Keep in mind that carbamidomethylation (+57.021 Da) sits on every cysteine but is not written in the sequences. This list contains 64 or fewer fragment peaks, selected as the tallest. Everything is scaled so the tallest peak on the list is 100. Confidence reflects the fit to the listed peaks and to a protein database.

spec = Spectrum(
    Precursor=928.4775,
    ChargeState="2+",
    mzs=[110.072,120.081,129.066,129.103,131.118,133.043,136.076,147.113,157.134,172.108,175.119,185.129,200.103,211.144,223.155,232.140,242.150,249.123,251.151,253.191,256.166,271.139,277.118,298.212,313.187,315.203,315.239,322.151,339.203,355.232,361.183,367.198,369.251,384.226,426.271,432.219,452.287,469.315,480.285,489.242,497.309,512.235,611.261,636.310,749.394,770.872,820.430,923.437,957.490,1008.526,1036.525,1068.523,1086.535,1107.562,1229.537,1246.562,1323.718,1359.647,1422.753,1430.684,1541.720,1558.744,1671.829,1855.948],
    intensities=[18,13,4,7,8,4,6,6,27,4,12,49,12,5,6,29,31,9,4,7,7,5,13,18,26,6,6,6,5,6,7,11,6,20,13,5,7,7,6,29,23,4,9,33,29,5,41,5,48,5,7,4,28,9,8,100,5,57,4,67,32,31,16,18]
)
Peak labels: 175.12 (y1 +R), 232.14 (y2 +G), 361.18 (y3 +E), 432.22 (y4 +A), 489.24 (y5 +G), 636.31 (y6 +F), 749.39 (y7 +L), 820.43 (y8 +A), 957.49 (y9 +H), 1086.54 (y10 +E), 1246.56 (y11 +C), 1359.65 (y12 +I), 1430.68 (y13 +A), 1558.74 (y14 +Q), 1671.83 (y15 +I), 185.13 (b2 +AL), 298.21 (b3 +I), 426.27 (b4 +Q), 497.31 (b5 +A), 1036.53 (b9), 1107.56 (b10 +A), 1068.52 (y10-H2O), 1229.54 (y11-NH3), 1541.72 (y14-NH3), 770.87 (y14-H2O 2+), 480.29 (b5-NH3), 157.13 (a2), 469.32 (a5), 1008.53 (a9), 1855.95 (precursor), 129.07 (internal GA), 172.11 (internal QA-CO), 200.10 (internal QA), 242.15 (internal IQ), 313.19 (internal IQA), 355.23 (internal LIQ), 110.07 (imm H), 120.08 (imm F), 133.04 (imm C(cam))
Suggested sequence: ALIQAICEHALFGAEGR
Confidence in the match: 99%
Modifications: only the fixed ones | Elemental formula: C81H130N24O24S | Theoretical neutral mass: 1854.9411 Da | Explained intensity: 83% | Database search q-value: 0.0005 | Observed mass: 1854.940 Da | Order not fixed by the main ion series: A1-L2

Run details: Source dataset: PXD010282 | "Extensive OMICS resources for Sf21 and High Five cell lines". The study's record names Spodoptera frugiperda and Trichoplusia ni. Recorded for this sample: strain: Sf21; material: cells; extract: tryptic peptides, high pH reversed-phase prefractionated; method: MaxQuant Andromeda peak list, HCD FTMS. Peptides were produced with trypsin as the protease. Fragment peaks have been charge-reduced to 1+ wherever their charge could be determined.